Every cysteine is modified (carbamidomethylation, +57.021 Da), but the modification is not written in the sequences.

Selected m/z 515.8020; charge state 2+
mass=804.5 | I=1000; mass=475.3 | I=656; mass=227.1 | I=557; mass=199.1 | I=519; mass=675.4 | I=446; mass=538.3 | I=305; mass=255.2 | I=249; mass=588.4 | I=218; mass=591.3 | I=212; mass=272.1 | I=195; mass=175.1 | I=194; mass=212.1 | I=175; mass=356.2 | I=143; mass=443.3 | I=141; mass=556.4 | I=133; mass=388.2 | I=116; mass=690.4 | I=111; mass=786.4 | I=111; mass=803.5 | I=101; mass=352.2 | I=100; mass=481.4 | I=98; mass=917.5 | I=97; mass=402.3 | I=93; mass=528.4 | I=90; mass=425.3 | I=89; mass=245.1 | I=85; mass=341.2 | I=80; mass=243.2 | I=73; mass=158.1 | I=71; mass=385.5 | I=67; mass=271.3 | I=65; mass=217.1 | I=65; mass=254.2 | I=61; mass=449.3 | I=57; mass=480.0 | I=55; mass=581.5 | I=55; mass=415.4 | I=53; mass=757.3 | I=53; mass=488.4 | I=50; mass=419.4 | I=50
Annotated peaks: {"175.1": "y1", "388.2": "y3", "475.3": "y4", "588.4": "y5", "675.4": "y6", "804.5": "y7", "917.5": "y8", "227.1": "b2", "356.2": "b3", "443.3": "b4", "556.4": "b5", "757.3": "b7", "158.1": "y1-17", "786.4": "y7-18", "425.3": "b4-18", "538.3": "b5-18", "199.1": "a2"}
Sequence: ILESISNVR
P(correct): 0.99
Elemental formula: C44H79N13O15; Mass error: +7.4 ppm; Intensity explained: 68%; Cleavages seen: 8 of 8; Neutral mass: 1029.589 Da

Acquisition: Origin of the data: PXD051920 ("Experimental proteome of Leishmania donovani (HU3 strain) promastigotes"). The origin of the sample is Leishmania donovani. Recorded for this sample: strain: HU3; material: promastigote cells; time: mid-logarithmic growth phase; medium: RPMI with 10% fetal bovine serum and hemin. Peptides were produced with trypsin as the protease. These spectra were measured on LTQ Orbitrap Velos. Fragments were measured at unit resolution, so match them within 0.5 m/z.